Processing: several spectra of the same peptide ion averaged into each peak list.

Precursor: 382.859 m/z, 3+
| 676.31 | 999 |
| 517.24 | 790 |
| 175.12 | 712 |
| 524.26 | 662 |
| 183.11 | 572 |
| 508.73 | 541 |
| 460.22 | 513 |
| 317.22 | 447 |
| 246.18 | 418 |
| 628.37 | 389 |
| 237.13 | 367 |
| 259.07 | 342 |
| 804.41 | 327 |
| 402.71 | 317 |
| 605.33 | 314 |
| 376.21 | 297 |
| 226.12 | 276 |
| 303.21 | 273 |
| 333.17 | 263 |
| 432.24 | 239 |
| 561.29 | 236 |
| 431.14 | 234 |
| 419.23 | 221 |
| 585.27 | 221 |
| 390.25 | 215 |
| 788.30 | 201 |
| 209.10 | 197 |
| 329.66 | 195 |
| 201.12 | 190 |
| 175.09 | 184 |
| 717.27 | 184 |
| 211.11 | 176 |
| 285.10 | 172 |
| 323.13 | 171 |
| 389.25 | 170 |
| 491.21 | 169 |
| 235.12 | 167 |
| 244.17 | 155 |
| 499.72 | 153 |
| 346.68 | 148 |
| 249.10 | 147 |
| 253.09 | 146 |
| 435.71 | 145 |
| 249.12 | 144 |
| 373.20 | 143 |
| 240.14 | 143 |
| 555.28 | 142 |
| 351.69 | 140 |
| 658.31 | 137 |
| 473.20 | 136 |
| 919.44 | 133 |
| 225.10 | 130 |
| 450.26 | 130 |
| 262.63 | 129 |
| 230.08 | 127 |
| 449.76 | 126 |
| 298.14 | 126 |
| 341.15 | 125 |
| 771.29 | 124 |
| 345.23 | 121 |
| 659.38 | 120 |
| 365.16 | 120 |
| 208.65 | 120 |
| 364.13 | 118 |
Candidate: LNDKDEDAVK [very high, 99%]
PTMs: none
Chemical formula: C47H79N13O20
Share of listed intensity explained: 36%
Cleavages seen: 8 of 9
Protein match: 30S ribosome-binding factor (rbfA, P0A7G2)
Protein positions: 57-66
Organism: Escherichia coli
Labelled peaks: y2 (246.18) | y3 (317.22) | y4 (432.24) | y5 (561.29) | y6 (676.31) | y7 (804.41) | y7++ (402.71) | y8 (919.44) | y8++ (460.22) | y9++ (517.24) | y6-H2O (658.31) | y6-H2O++ (329.66) | y9-NH3++ (508.73) | b2-NH3 (211.11) | int. DEDA (431.14) | int. NDKD (473.20)

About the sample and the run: The sample analysed here came from Escherichia coli. Method used for fragmentation: HCD.